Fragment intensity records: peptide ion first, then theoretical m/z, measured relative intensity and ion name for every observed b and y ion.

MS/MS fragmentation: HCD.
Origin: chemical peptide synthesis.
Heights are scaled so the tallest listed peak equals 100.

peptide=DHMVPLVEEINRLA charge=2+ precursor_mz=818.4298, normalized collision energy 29
203.14	1	y2
253.09	43	b2
384.13	75	b3
473.28	1	y4
483.20	48	b4
580.25	1	b5
586.37	2	y5
626.87	1	y11(2+)
693.34	1	b6
715.41	8	y6
717.36	3	b12(2+)
760.92	4	y13(2+)
773.91	2	b13(2+)
792.41	2	b7
844.45	5	y7
943.52	4	y8
1056.60	3	y9
1153.66	100	y10
1252.73	11	y11
1383.77	6	y12

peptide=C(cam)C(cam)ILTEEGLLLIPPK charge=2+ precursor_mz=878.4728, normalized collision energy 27
147.11	1	y1
244.17	6	y2
321.07	28	b2
341.22	100	y3
434.15	33	b3
454.30	6	y4
547.24	12	b4
567.39	1	y5
648.28	2	b5
680.47	1	y6
777.33	1	b6
850.58	7	y8
906.37	2	b7
963.39	3	b8
979.62	8	y9
1076.48	6	b9
1108.66	13	y10
1189.56	10	b10
1209.71	29	y11
1302.64	10	b11
1322.79	25	y12
1415.73	6	b12
1435.88	8	y13

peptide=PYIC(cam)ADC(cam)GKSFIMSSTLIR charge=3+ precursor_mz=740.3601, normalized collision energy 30
175.12	30	y1
261.12	78	b2
288.20	8	y2
374.21	9	b3
502.33	8	y4
589.37	10	y5
676.40	55	y6
720.30	8	b6
750.39	44	y13(2+)
807.44	83	y7
843.42	31	y15(2+)
920.52	37	y8
923.44	79	y16(2+)
979.98	100	y17(2+)
1061.51	47	y18(2+)
1067.59	38	y9
1154.62	61	y10

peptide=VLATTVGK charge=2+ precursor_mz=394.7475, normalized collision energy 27
147.11	7	y1
204.13	9	y2
213.16	25	b2
284.20	1	b3
303.20	4	y3
345.21	4	y7(2+)
404.25	5	y4
505.30	11	y5
576.34	100	y6
689.42	29	y7

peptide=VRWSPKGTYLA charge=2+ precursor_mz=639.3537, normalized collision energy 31
203.14	24	y2
256.18	18	b2
456.76	25	b8(2+)
529.29	100	b4
538.29	34	b9(2+)
594.83	37	b10(2+)
754.44	71	b6
912.51	26	b8
1022.53	17	y9
1075.57	20	b9

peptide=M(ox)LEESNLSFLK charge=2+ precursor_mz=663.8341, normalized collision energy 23
147.11	15	y1
260.20	14	y2
261.13	77	b2
390.17	42	b3
407.27	13	y3
494.30	24	y4
519.21	15	b4
533.77	2	y9(2+)
590.32	2	y10(2+)
606.24	3	b5
607.38	7	y5
720.29	2	b6
721.42	12	y6
808.46	35	y7
833.37	8	b7
920.40	3	b8
937.50	60	y8
1066.54	100	y9
1179.63	10	y10

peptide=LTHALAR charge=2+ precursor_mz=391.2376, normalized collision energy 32
175.12	28	y1
215.14	4	b2
246.16	7	y2
284.17	100	y5(2+)
304.18	5	b6(2+)
334.70	26	y6(2+)
352.20	5	b3
359.24	26	y3
423.24	3	b4
430.28	100	y4
567.34	39	y5
668.38	11	y6

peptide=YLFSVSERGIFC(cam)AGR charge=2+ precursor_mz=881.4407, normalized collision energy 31
175.12	62	y1
232.14	13	y2
277.15	100	b2
303.18	14	y3
424.22	22	b3
463.21	12	y4
468.75	80	y8(2+)
511.26	12	b4
610.28	29	y5
626.32	8	y11(2+)
669.83	9	y12(2+)
723.36	10	y6
743.37	15	y13(2+)
780.38	67	y7
799.91	8	y14(2+)
936.48	11	y8
982.50	20	b8
1152.60	22	b10
1299.67	21	b11
1530.74	7	b13
1587.76	24	b14

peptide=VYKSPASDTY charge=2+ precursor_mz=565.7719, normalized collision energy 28
182.08	82	y1
263.14	33	b2
283.13	52	y2
323.68	2	b6(2+)
367.20	1	b7(2+)
391.23	10	b3
398.16	3	y3
424.71	18	b8(2+)
475.23	29	b9(2+)
478.27	25	b4
485.19	3	y4
516.24	2	y9(2+)
646.36	13	b6
653.28	25	y6
733.39	12	b7
740.31	24	y7
848.41	50	b8
868.40	100	y8
949.46	36	b9
1031.47	46	y9

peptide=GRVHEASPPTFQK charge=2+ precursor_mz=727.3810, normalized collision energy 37
147.11	48	y1
214.13	6	b2
275.17	24	y2
313.20	5	b3
369.19	18	b7(2+)
417.71	35	b8(2+)
422.24	20	y3
450.26	8	b4
516.76	10	b10(2+)
571.29	9	y10(2+)
579.30	22	b5
590.30	7	b11(2+)
620.34	20	y5
650.34	34	b6
717.39	50	y6
737.37	100	b7
804.43	6	y7
1004.50	34	y9
1032.52	37	b10
1179.59	34	b11
1307.65	7	b12